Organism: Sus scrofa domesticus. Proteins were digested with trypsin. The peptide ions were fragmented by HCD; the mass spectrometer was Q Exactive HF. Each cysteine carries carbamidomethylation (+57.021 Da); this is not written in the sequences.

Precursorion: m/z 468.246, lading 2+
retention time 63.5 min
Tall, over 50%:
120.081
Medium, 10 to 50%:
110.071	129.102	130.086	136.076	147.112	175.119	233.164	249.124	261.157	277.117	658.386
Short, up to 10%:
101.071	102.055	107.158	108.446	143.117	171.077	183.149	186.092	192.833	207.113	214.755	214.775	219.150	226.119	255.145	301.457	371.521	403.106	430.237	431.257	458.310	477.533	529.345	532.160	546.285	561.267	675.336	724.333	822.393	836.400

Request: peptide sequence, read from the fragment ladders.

The precursor is at m/z 468.246, its charge is 2+, and its neutral mass is 934.477 Da.

y series | from C-terminus | start H2O + H+ (19.018):
y1 147.112: +128.094 = K
y 431.257: +284.145 = tentatively F + H, or Q + R, order unknown
y 546.285: +115.028 = D
y 822.393: +276.108 = tentatively E + F, order unknown
Taking the last y ion from MH+ leaves 113.09 = L/I

b fragments, read from the N-terminus, starting with one proton (1.007):
b2 261.157: +260.150 = tentatively F + L/I, order unknown
b 675.336: +414.179 = an unread stretch
What remains between the final b ion and the whole peptide (MH+, less water)? 242.14 = tentatively E + L/I, or K + N, order unknown

Joining the ladders at b 261.157 and y 822.393: 147.06 = F
Joining the ladders at b 261.157 and y 546.285: 129.05 = E
Joining the ladders at b 675.336 and y 431.257: 170.10 = tentatively A + V, or G + L/I, order unknown
Joining the ladders at b 675.336 and y 147.112: 114.04 = N

So far the sequence reads LFED<gap 170.10>NK, with masses in place of the unread parts. L = Leu or Ile.

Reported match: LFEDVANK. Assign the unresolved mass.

The gap of 170.10 is VA, calculated 170.106.
Total: 934.476 Da calculated, 934.477 Da from the precursor.

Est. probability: 99%
Fragment matches: [(102.055, "immonium E"), (120.081, "immonium F"), (129.102, "y1-H2O"), (130.086, "y1-NH3"), (147.112, "y1"), (233.164, "a2"), (261.157, "b2"), (431.257, "y4"), (546.285, "y5"), (675.336, "b6"), (822.393, "y7")]